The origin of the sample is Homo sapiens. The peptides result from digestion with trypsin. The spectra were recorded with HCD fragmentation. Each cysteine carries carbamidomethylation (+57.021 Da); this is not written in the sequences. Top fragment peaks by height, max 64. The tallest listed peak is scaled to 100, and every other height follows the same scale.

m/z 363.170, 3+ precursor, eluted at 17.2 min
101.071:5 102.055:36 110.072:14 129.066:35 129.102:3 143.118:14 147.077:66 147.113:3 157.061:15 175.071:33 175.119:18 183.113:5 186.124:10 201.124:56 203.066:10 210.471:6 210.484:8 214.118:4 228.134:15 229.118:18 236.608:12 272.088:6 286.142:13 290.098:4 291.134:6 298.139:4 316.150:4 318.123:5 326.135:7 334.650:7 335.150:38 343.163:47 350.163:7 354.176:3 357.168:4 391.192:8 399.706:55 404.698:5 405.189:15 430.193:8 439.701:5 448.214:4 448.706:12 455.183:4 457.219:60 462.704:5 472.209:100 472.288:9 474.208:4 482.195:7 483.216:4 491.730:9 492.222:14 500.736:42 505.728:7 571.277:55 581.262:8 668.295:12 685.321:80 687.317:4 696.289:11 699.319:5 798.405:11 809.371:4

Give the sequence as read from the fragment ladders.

The precursor, m/z 363.170 with charge state 3+, has neutral mass 1086.488 Da.

y ladder, read from the C-terminal end, beginning with water plus a proton (19.018):
y1 175.119: +156.101 = R
y2 335.150: +160.031 = C(+57.02)
y3 472.209: +137.059 = H
y4 571.277: +99.068 = V
y5 685.321: +114.044 = N
y6 798.405: +113.084 = L/I
MH+ - last y ion: 289.09 = a gap that fits C(+57.02) + E (order open)

b ions in order from the N-terminus, measured from a proton (1.007):
b2 175.071: +174.064 = perhaps S + S
b3 290.098: +115.027 = D

Sequence with mass gaps: [gap 174.064]DLNVHCR. Each L may be isoleucine.

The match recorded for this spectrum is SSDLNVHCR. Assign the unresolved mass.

SS accounts for the 174.064 gap (calc. 174.064).
Calculated mass 1086.488 Da; observed 1086.488 Da.

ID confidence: confident
Ion assignments:
  175.119 y1
  335.150 y2
  472.209 y3
  236.608 y3++
  571.277 y4
  286.142 y4++
  685.321 y5
  343.163 y5++
  798.405 y6
  399.706 y6++
  457.219 y7++
  500.736 y8++
  175.071 b2
  290.098 b3
  318.123 y2-NH3
  455.183 y3-NH3
  668.295 y5-NH3
  334.650 y5-NH3++
  391.192 y6-NH3++
  448.214 y7-H2O++
  448.706 y7-NH3++
  491.730 y8-H2O++
  492.222 y8-NH3++
  157.061 b2-H2O
  272.088 b3-H2O
  147.077 a2
  357.168 p-H2O+++
  186.124 int NV-CO
  201.124 int DL-CO
  203.066 int SD
  214.118 int NV
  228.134 int LN
  229.118 int DL
  298.139 int SDL-H2O
  316.150 int SDL
  430.193 int SDLN
  110.072 immonium H